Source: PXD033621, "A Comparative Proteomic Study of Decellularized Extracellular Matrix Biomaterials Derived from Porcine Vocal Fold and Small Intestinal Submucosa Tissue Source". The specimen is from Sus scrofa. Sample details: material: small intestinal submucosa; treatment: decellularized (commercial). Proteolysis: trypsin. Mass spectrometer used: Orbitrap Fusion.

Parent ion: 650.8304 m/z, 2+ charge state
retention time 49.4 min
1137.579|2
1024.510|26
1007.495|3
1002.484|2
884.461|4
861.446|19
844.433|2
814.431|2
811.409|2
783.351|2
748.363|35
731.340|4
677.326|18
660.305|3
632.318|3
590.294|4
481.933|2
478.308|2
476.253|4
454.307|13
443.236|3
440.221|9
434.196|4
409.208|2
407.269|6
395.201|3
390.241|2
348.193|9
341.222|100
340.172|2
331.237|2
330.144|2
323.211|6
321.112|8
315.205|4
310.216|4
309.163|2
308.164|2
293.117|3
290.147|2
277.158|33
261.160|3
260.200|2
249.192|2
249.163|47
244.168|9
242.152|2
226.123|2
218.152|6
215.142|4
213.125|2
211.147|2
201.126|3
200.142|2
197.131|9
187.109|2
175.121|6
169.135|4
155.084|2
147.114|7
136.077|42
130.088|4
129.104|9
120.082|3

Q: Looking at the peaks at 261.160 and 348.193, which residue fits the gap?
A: The difference is 87.033, which corresponds to serine (S), residue mass 87.032.

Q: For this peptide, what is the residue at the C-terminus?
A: Lysine [K].

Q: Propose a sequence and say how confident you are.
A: {"YLYLASNQSNK": "confident"}

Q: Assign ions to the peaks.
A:
147.11 y1
261.16 y2
348.19 y3
476.25 y4
590.29 y5
677.33 y6
748.36 y7
861.45 y8
1024.51 y9
1137.58 y10
277.16 b2
440.22 b3
129.10 y1-H2O
130.09 y1-NH3
660.31 y6-NH3
731.34 y7-NH3
844.43 y8-NH3
1007.50 y9-NH3
249.16 a2
330.14 int(SNQ)
390.24 int(LYL)
136.08 Y immonium

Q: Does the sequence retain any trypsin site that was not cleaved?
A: No missed cleavages.

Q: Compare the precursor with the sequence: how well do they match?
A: Computed m/z 650.8302, giving +0.3 ppm error.

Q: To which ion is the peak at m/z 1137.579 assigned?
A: m/z 1137.579 is y10: the last 10 residues (LYLASNQSNK), charge 1+.